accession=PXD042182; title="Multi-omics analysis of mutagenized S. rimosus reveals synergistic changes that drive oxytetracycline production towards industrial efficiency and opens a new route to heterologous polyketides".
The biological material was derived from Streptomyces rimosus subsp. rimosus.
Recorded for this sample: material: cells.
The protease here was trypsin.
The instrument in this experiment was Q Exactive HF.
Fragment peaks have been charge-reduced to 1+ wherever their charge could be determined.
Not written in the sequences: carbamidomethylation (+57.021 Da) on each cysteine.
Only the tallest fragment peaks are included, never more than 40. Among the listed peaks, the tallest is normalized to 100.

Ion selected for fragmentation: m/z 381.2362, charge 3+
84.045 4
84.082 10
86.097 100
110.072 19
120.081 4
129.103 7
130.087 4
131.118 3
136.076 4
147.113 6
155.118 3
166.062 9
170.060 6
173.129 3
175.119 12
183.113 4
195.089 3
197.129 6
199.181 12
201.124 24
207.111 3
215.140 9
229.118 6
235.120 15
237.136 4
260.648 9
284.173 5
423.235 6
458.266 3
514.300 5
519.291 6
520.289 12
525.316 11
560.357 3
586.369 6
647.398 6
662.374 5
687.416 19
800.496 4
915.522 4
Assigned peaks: 147.113 y_1 +K, 586.369 y_5, 687.416 y_6 +T, 800.496 y_7 +L, 915.522 y_8 +D, 458.266 y_8 2+, 129.103 y_1-H2O, 130.087 y_1-NH3, 199.181 a_2, 173.129 TV-CO internal, 183.113 TV-H2O internal, 197.129 LT-H2O internal, 201.124 TV internal, 215.140 LT internal, 229.118 ID internal, 84.082 Imm-K-NH3, 86.097 Imm-L/I
Top candidate: LIDLTVRPSK (prob. 0.99)
PTMs: none | Theoretical neutral mass: 1140.6867 Da | Precursor mass error: +0.1 ppm | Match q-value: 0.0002 | Species: Streptomyces rimosus | Neutral mass: 1140.687 Da | Order not shown by the fragments: V6-S9